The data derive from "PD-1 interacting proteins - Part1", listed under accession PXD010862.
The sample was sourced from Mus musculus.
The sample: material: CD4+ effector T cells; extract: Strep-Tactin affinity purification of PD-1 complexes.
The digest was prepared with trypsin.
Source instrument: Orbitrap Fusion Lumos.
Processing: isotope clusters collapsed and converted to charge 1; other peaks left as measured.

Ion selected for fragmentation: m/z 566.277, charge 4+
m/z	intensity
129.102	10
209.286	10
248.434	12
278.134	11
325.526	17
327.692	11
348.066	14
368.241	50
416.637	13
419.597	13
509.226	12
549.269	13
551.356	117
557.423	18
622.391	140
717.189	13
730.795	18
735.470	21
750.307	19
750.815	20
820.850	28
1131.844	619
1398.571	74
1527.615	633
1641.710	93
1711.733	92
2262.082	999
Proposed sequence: ADLEMQIESLTEELAYLKK plus a calcium ion in place of two protons (+37.947 Da), site not determined (possible, 40%)
Precursor neutral mass: 2261.079 Da
Ions assigned: 2262.08 p, 1527.62 b13, 622.39 y5, 551.36 y4, 1711.73 b15, 1398.57 b12, 368.24 y6++, 735.47 y6, 129.10 y1-H2O